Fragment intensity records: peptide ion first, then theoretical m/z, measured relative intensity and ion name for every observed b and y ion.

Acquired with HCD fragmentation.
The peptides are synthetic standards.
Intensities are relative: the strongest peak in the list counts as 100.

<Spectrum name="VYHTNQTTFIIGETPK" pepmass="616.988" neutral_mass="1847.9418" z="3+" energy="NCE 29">
<moz>644.36 1005.56 531.28 263.14 904.51 757.45 244.17 1106.61 1092.51 945.44 345.21 743.35 147.11 844.39 1205.59 400.20 503.28 372.18 501.25 615.29 422.70 473.22</moz>
<abundance>100 100 83 78 78 56 36 35 23 16 15 15 12 12 11 8 7 5 5 5 4 4</abundance>
<ion>"y6" "y9" "y5" "b2" "y8" "y7" "y2" "y10" "b9" "b8" "y3" "b6" "y1" "b7" "b10" "b3" "y9^2" "b6^2" "b4" "b5" "b7^2" "b8^2"</ion>
</Spectrum>

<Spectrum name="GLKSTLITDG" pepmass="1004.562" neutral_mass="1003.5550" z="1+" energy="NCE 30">
<moz>600.37 713.46 487.29 386.24 814.50 929.53 834.46 299.21 292.11 171.11 405.20 619.33 706.36 518.28</moz>
<abundance>100 80 32 23 21 21 15 12 8 5 3 3 3 2</abundance>
<ion>"b6" "b7" "b5" "b4" "b8" "b9" "y8" "b3" "y3" "b2" "y4" "y6" "y7" "y5"</ion>
</Spectrum>

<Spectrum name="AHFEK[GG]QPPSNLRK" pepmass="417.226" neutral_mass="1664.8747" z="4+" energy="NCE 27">
<moz>406.24 357.72 714.43 209.10 485.21 356.17 617.37 271.16 364.18 811.48 530.34 428.21 147.11 416.30 476.74 486.60 727.35 855.41 303.21</moz>
<abundance>100 20 20 16 10 7 7 6 6 5 4 3 2 2 2 2 2 2 1</abundance>
<ion>"y7^2" "y6^2" "y6" "b2" "b4" "b3" "y5" "y7^3" "b5^2" "y7" "y4" "b6^2" "y1" "y3" "b7^2" "y11^3" "b5" "b6" "y2"</ion>
</Spectrum>

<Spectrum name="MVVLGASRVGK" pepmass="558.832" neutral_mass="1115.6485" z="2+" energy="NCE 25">
<moz>674.39 443.78 231.12 330.18 787.48 886.55 617.37 394.24 443.27 493.31 546.34 204.13 814.46 913.53 147.11 459.30 500.29 303.20 970.55 985.62 571.33 485.78</moz>
<abundance>100 67 63 61 61 46 15 12 11 9 9 5 5 5 4 4 4 3 3 3 2 1</abundance>
<ion>"y7" "y9^2" "b2" "b3" "y8" "y9" "y6" "y8^2" "b4" "y10^2" "y5" "y2" "b8" "b9" "y1" "y4" "b5" "y3" "b10" "y10" "b6" "b10^2"</ion>
</Spectrum>

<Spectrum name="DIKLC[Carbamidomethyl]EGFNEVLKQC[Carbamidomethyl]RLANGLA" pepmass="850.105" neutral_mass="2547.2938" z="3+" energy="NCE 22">
<moz>1096.55 1040.01</moz>
<abundance>100 50</abundance>
<ion>"y19^2" "y18^2"</ion>
</Spectrum>

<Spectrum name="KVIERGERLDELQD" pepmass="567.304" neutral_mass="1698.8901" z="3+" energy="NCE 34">
<moz>663.36 719.90 598.84 134.04 736.87 786.40 783.93 262.10 228.17 484.79 615.81 680.33</moz>
<abundance>100 67 48 26 25 25 21 6 2 2 2 2</abundance>
<ion>"b11^2" "b12^2" "b10^2" "y1" "y12^2" "y13^2" "b13^2" "y2" "b2" "b8^2" "y10^2" "y11^2"</ion>
</Spectrum>

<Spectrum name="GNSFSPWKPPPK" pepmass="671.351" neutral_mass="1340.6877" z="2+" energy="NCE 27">
<moz>438.27 849.50 936.53 341.22 259.10 425.25 468.77 585.82 172.07 244.17 493.20 542.30 904.43 1083.60 566.37 1001.48 752.45 776.34 1170.63 406.17 642.84 147.11 590.26 1098.54 549.77</moz>
<abundance>100 65 37 19 18 18 15 15 10 10 8 8 8 7 6 5 4 4 4 3 3 2 2 2 1</abundance>
<ion>"y4" "y7" "y8" "y3" "b3" "y7^2" "y8^2" "y10^2" "b2" "y2" "b5" "y9^2" "b8" "y9" "y5" "b9" "y6" "b7" "y10" "b4" "y11^2" "y1" "b6" "b10" "b10^2"</ion>
</Spectrum>

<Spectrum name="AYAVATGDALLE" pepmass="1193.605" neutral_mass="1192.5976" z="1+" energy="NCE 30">
<moz>306.14 820.38 405.21 235.11 476.25 749.35 577.30 718.36 933.47</moz>
<abundance>100 50 48 30 30 29 14 14 13</abundance>
<ion>"b3" "b9" "b4" "b2" "b5" "b8" "b6" "y7" "b10"</ion>
</Spectrum>

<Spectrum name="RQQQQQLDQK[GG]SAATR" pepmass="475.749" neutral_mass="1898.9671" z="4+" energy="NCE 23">
<moz>552.29 505.27 616.32 347.20 418.24 495.75 413.23 541.28 335.17 271.15 399.20 285.17 797.40 669.34 680.35 438.24 276.17 374.21 455.75 698.36 207.12 577.29 513.26 542.28 747.41 465.91 741.87 175.12 990.50 253.14 453.90 518.60</moz>
<abundance>100 83 57 52 50 50 49 49 41 34 28 27 19 18 17 15 14 14 14 13 11 11 10 10 10 9 7 6 6 5 5 5</abundance>
<ion>"y9^2" "y5" "y10^2" "y3" "y4" "y8^2" "b3" "b4" "b5^2" "b4^2" "b6^2" "b2" "b6" "b5" "y11^2" "y7^2" "y2" "y6^2" "b7^2" "b10^2" "b3^2" "b9^2" "b8^2" "b13^3" "y6" "b10^3" "b11^2" "y1" "y8" "y5^2" "y11^3" "b12^3"</ion>
</Spectrum>